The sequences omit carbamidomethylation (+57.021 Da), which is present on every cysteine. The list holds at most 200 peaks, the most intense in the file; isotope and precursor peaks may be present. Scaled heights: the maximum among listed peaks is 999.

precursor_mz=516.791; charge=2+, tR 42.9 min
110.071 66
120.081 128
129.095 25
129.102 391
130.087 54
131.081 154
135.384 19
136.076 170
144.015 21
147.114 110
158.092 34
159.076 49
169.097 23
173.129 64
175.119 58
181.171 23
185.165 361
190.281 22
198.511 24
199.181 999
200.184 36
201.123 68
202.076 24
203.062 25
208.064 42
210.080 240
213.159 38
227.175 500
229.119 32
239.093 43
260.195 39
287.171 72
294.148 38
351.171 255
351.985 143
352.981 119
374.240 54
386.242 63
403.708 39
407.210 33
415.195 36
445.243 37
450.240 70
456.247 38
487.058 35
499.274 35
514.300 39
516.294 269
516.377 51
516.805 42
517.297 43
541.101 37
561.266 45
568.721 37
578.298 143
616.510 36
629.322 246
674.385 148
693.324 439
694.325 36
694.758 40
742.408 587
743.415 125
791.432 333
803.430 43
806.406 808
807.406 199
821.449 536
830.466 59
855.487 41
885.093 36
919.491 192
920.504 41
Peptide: LLLDQVGM(ox)K
Assignment confidence: 0.99
Mods: oxidation on M8; Monoisotopic mass: 1031.5685 Da; Protein's organism: Homo sapiens; Measured neutral mass: 1031.567 Da; Order not fixed by the main ion series: none
Peak identities:
199.181: a2
806.406: y7
742.408: y7-CH4SO
227.175: b2
693.324: y6
129.102: y1-H2O
351.171: y3
629.322: y6-CH4SO
807.406: y7 isotope
919.491: y8
578.298: y5
743.415: y7-CH4SO isotope
147.114: y1
287.171: y3-CH4SO
450.240: y4
201.123: int LD-CO
386.242: y4-CH4SO
130.087: y1-NH3
561.266: y5-NH3
514.300: y5-CH4SO
403.708: y7(2+)
294.148: y2
456.247: int LDQV
200.184: a2 isotope
694.325: y6 isotope
229.119: int LD

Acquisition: Sampled organism(s): Homo sapiens. The peptides result from digestion with trypsin. Dissociation method: HCD.